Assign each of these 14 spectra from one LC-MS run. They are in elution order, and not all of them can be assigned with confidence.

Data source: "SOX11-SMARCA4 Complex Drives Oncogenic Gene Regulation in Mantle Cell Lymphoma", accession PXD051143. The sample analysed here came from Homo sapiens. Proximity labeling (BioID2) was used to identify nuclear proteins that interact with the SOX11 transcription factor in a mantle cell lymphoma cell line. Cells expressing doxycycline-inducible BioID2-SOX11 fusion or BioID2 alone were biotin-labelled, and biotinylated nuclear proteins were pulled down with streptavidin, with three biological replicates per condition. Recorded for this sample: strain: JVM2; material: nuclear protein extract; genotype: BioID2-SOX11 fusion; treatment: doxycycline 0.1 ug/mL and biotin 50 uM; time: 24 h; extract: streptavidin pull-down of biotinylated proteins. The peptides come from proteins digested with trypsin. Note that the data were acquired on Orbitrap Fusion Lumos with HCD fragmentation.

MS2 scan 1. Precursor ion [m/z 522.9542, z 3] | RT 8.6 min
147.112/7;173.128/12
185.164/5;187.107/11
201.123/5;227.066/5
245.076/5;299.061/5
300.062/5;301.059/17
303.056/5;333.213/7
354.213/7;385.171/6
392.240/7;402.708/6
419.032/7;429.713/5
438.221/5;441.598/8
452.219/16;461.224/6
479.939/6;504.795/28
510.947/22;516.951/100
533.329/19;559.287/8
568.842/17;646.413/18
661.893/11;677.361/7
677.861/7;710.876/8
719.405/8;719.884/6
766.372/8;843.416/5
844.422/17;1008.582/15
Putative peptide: EDSVKPGAHLTVK(cm)K, probability 0.75
Measured neutral mass: 1565.841 Da
Assigned peaks:
147.112: y1
333.213: y2
533.329: y4
646.413: y5
392.240: y6²⁺
1008.582: y9
504.795: y9²⁺
568.842: y10²⁺
661.893: y12²⁺
441.598: y12³⁺
719.405: y13²⁺
479.939: y13³⁺
245.076: b2
461.224: b9²⁺
710.876: b13²⁺
227.066: b2-H2O
766.372: b8-H2O
452.219: b9-H2O²⁺
559.287: b11-H2O²⁺
516.951: precursor-H2O³⁺
173.128: int(TV-CO)
187.107: int(SV)
201.123: int(TV)
354.213: int(KPGA)

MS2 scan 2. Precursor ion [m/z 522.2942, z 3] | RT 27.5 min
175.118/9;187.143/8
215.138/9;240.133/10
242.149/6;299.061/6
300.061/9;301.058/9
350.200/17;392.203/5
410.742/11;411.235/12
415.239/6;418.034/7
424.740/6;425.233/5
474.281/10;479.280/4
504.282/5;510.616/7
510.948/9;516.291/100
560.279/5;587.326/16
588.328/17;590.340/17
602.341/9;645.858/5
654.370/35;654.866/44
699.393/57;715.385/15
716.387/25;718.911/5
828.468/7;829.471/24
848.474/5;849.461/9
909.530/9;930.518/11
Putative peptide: QKQ(deam)NRPIPQWIR, probability 0.80; alternatively Q(deam)KQNRPIPQWIR, probability 0.15
Same sequence; the site is what is uncertain.
Measured neutral mass: 1563.861 Da
Assigned peaks (first sequence):
175.118: y1
474.281: y3
602.341: y4
699.393: y5
350.200: y5²⁺
909.530: y7
590.340: y9²⁺
654.866: y10²⁺
718.911: y11²⁺
240.133: b2-NH3
848.474: b7-H2O
849.461: b7-NH3
424.740: b7-H2O²⁺
425.233: b7-NH3²⁺
516.291: precursor-H2O³⁺

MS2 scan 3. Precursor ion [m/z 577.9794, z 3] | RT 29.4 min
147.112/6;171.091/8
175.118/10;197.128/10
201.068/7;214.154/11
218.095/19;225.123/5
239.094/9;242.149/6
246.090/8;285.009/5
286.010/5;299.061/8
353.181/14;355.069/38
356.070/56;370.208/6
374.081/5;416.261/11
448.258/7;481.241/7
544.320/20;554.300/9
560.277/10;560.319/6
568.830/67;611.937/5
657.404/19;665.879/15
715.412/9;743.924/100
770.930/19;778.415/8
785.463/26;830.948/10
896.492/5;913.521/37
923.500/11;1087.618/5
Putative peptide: AC(pam)GVSRPVIAC(cam)SVTIK, probability 0.40
Measured neutral mass: 1730.916 Da
Assigned peaks:
147.112: y1
778.415: y7
1087.618: y10
665.879: y12²⁺
715.412: y13²⁺
743.924: y14²⁺
830.948: y15²⁺
554.300: y15³⁺
246.090: b2
218.095: a2

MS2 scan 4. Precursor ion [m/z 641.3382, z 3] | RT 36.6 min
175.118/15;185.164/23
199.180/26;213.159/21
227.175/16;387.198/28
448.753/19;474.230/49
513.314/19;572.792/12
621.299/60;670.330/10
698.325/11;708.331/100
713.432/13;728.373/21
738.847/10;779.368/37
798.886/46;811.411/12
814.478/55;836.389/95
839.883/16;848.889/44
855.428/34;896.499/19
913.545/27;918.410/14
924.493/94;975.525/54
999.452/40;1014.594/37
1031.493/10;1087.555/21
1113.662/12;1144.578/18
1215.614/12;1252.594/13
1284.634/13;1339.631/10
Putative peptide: VLIN(deam)GSAYQPSFASPNKK, probability 0.50
Measured neutral mass: 1920.993 Da
Assigned peaks:
975.525: y9
798.886: y15²⁺
855.428: y16²⁺
213.159: b2
185.164: a2

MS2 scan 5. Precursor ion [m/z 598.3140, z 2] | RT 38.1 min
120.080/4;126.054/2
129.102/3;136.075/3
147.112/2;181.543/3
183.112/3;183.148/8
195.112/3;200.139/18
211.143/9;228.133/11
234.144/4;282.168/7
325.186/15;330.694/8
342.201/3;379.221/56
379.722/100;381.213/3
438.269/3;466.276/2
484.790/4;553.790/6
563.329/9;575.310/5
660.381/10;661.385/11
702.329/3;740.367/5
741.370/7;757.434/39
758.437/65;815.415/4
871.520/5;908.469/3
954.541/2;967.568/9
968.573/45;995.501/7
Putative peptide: K(lac)SDVEAIFSK, probability 0.40
Measured neutral mass: 1194.613 Da
Assigned peaks:
147.112: y1
234.144: y2
381.213: y3
908.469: y8
995.501: y9
702.329: b6
815.415: b7
129.102: y1-H2O
120.080: imm. F

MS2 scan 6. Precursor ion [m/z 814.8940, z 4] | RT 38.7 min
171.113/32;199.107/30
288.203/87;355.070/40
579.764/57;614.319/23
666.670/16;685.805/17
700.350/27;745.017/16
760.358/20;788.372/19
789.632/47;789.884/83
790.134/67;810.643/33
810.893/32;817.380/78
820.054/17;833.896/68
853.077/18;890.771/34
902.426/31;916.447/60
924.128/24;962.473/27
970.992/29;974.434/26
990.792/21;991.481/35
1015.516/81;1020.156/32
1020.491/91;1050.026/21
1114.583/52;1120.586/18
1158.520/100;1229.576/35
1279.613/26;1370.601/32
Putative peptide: TPSSDVLVFDYTKHPAKPDPSGEC(pam)NPDLR, probability 0.40
Measured neutral mass: 3255.547 Da
Assigned peaks:
288.203: y2
614.319: y5
788.372: y6
974.434: y8
1158.520: y10
579.764: y10²⁺
1370.601: y12
685.805: y12²⁺
833.896: y15²⁺
902.426: y16²⁺
1229.576: y21²⁺
820.054: y21³⁺
853.077: y22³⁺
890.771: y23³⁺
1020.156: y27³⁺
789.632: y28⁴⁺
199.107: b2
700.350: b7
1050.026: b19²⁺
171.113: a2
810.643: precursor-NH3⁴⁺
789.884: y28⁴⁺ 13C
790.134: y28⁴⁺ 13C2
810.893: precursor-NH3⁴⁺ 13C
1020.491: y27³⁺ 13C

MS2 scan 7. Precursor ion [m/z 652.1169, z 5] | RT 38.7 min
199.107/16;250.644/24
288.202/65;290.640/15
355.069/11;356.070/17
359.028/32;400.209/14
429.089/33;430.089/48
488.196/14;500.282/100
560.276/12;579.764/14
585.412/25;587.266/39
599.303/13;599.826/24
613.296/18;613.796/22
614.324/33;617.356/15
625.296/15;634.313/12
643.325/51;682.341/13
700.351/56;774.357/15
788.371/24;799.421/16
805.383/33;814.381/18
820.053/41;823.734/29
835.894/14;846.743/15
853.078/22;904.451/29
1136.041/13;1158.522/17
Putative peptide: TPSSDVLVFDYTKHPAKPDPSGEC(pam)NPDLR, probability 0.40
Measured neutral mass: 3255.548 Da
Assigned peaks:
288.202: y2
500.282: y4
250.644: y4²⁺
614.324: y5
788.371: y6
1158.522: y10
579.764: y10²⁺
820.053: y21³⁺
853.078: y22³⁺
199.107: b2
488.196: b5
587.266: b6
700.351: b7
799.421: b8
823.734: b23³⁺
682.341: b7-H2O
599.303: int(PSSDVL)

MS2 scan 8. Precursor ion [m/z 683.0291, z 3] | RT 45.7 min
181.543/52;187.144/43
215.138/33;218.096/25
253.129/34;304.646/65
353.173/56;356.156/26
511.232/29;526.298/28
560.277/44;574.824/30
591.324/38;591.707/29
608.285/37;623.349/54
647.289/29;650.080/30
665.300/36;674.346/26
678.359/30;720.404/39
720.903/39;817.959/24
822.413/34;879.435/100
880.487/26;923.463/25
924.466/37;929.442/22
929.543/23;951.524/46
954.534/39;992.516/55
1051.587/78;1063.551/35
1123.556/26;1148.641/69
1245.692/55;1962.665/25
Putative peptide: C(pam)APAPPPPPPPPTSGPIGGLR, probability 0.35
Measured neutral mass: 2046.065 Da
Assigned peaks:
954.534: y10
1051.587: y11
526.298: y11²⁺
1148.641: y12
574.824: y12²⁺
1245.692: y13
623.349: y13²⁺
720.404: y15²⁺
511.232: b5
608.285: b6
218.096: a2
720.903: y15²⁺ 13C

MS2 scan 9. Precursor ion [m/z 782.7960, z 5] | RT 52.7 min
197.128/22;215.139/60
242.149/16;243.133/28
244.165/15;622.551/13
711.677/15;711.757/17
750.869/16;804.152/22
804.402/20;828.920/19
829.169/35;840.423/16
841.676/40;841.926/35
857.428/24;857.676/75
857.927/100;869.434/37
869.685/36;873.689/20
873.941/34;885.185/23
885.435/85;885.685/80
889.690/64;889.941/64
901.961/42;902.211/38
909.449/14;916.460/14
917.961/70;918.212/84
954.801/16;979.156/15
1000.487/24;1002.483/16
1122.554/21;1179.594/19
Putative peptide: EIIQDVTLHDLDVANARPQGGQDILSM(diox)M(ox)GQLMKPK, probability 0.15; alternatively EIIQDVTLHDLDVANARPQGGQDILSM(diox)MGQLM(ox)KPK, probability 0.10; alternatively EIIQDVTLHDLDVANARPQGGQDILSMM(diox)GQLM(ox)KPK, probability 0.10
Same sequence; the site is what is uncertain.
Measured neutral mass: 3908.944 Da
Assigned peaks (first sequence):
244.165: y2
711.757: y32⁵⁺
243.133: b2
215.139: a2

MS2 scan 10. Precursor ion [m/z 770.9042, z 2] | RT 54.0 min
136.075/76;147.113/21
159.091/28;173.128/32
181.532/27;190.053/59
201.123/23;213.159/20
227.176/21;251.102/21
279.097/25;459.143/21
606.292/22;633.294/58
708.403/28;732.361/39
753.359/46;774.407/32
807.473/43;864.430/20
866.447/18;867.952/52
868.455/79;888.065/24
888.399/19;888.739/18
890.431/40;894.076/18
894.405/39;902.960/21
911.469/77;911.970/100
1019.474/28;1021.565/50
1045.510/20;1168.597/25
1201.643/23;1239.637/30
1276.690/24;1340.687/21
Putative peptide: TVTAM(ox)DVVYALK(cm)R, probability 0.70
Measured neutral mass: 1539.794 Da
Assigned peaks:
708.403: y5
807.473: y6
1021.565: y8
1168.597: y9
1239.637: y10
1340.687: y11
201.123: b2
1276.690: y11-CH4SO
173.128: a2
136.075: imm. Y

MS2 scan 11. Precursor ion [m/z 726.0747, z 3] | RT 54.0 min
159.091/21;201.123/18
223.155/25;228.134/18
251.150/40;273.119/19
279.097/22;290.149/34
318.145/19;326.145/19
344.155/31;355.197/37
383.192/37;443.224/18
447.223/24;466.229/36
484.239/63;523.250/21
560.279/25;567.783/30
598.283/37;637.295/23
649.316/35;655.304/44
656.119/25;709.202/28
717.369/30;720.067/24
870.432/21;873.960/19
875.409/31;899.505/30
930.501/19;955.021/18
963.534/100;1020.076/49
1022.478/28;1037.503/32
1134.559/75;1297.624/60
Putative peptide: HLQLAIRNDEELNK(lac)LLGK, probability 0.30
Measured neutral mass: 2175.202 Da
Assigned peaks:
899.505: y15²⁺
963.534: y16²⁺
1020.076: y17²⁺
251.150: b2
873.960: b14²⁺
930.501: b15²⁺
955.021: y16-NH3²⁺
223.155: a2
720.067: precursor-H2O³⁺

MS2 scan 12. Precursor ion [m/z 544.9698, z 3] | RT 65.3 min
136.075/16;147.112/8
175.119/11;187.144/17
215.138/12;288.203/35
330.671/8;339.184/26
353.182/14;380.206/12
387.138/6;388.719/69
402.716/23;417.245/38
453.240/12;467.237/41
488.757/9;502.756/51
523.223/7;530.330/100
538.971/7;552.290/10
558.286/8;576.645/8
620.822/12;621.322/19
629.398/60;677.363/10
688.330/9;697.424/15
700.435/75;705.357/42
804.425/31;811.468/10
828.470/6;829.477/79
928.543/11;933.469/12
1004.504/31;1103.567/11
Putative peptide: K(cm)GGKEFVEAVLELR, probability 0.50; alternatively KGGK(cm)EFVEAVLELR, probability 0.20
Same sequence; the site is what is uncertain.
Measured neutral mass: 1631.888 Da
Assigned peaks (first sequence):
175.119: y1
288.203: y2
417.245: y3
530.330: y4
629.398: y5
700.435: y6
829.477: y7
928.543: y8
558.286: b5
705.357: b6
353.182: b6²⁺
804.425: b7
402.716: b7²⁺
933.469: b8
467.237: b8²⁺
1004.504: b9
502.756: b9²⁺
1103.567: b10
552.290: b10²⁺
811.468: y7-H2O
688.330: b6-NH3
677.363: a6
538.971: precursor-H2O³⁺

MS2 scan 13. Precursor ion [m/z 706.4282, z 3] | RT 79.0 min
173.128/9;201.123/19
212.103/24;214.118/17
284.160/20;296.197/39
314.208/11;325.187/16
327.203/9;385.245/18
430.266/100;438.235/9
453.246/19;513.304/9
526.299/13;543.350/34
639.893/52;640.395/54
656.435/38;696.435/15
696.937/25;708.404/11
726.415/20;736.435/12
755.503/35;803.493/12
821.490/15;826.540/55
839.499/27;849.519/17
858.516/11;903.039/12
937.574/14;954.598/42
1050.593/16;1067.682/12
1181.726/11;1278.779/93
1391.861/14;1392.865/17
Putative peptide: VTIAQGGVLPNIQAVLLPK(cm)K, probability 0.70
Measured neutral mass: 2116.263 Da
Assigned peaks:
430.266: y3
543.350: y4
656.435: y5
755.503: y6
826.540: y7
954.598: y8
1067.682: y9
1181.726: y10
1278.779: y11
639.893: y11²⁺
1391.861: y12
696.435: y12²⁺
201.123: b2
314.208: b3
385.245: b4
513.304: b5
726.415: b8
839.499: b9
1050.593: b11
937.574: y8-NH3
296.197: b3-H2O
708.404: b8-H2O
821.490: b9-H2O
173.128: a2
212.103: int(PN)
214.118: int(GGV)
284.160: int(PK(cm))
325.187: int(LPN)
327.203: int(GGVL)
453.246: int(PNIQ)
640.395: y11²⁺ 13C
696.937: y12²⁺ 13C
1392.865: y12 13C

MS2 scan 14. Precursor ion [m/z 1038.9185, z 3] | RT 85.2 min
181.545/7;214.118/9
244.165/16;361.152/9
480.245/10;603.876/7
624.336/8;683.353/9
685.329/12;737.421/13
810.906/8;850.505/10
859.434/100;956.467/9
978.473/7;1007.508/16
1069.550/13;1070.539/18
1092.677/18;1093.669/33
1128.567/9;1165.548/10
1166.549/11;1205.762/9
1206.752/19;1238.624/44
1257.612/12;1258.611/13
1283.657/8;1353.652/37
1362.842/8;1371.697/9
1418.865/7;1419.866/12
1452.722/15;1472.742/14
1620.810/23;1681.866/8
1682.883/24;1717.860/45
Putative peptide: NDEELNKLLGGVTIAQGGVLPN(deam)IQAVLLPK, probability 0.40; alternatively NDEELNKLLGGVTIAQGGVLPNIQ(deam)AVLLPK, probability 0.15
Same sequence; the site is what is uncertain.
Measured neutral mass: 3113.734 Da
Assigned peaks (first sequence):
244.165: y2
1093.669: y10
1206.752: y11
603.876: y11²⁺
1362.842: y13
1419.866: y14
956.467: b8
1069.550: b9
1166.549: b11-NH3
683.353: b13-H2O²⁺
214.118: int(GGV)
624.336: int(PN(deam)IQAV)